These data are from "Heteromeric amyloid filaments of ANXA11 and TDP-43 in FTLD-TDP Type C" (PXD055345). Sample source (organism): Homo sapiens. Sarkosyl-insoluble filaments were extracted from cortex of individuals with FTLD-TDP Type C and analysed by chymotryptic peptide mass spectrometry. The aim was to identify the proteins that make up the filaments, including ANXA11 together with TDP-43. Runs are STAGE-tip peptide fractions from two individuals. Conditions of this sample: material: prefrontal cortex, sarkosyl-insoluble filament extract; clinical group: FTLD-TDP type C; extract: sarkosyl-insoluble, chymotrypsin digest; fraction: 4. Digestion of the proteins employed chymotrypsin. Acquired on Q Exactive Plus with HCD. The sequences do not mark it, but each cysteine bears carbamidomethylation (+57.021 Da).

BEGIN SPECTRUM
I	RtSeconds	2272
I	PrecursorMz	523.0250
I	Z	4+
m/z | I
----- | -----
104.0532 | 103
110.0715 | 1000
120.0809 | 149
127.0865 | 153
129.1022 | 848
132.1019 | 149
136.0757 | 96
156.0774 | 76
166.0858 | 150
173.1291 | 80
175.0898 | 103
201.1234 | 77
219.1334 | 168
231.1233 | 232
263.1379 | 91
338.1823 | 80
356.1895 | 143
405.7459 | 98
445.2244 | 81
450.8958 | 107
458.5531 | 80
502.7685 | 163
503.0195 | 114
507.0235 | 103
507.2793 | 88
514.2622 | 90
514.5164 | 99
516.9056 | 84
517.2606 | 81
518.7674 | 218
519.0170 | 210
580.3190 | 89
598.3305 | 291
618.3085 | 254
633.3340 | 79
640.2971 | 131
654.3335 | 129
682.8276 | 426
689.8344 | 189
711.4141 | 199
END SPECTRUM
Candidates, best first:
* KMEESM(ox)KKAAEVLNKHSL	55%
* KM(ox)EESMKKAAEVLNKHSL	35%
Species: Homo sapiens
Peak annotations for the first candidate: imm. M = 104.0532; imm. H = 110.0715; y1 = 132.1019; y2-H2O = 201.1234; y2 = 219.1334; y3-H2O = 338.1823; y3 = 356.1895; y7²⁺ = 405.7459; precursor-CH4SO⁴⁺ = 507.0235; precursor-CH4SO⁴⁺ M+1 = 507.2793; precursor-NH3⁴⁺ = 518.7674; precursor-NH3⁴⁺ M+1 = 519.0170; y5-H2O = 580.3190; y5 = 598.3305; b11²⁺ = 640.2971; y17³⁺ = 654.3335; b12²⁺ = 689.8344; y6 = 711.4141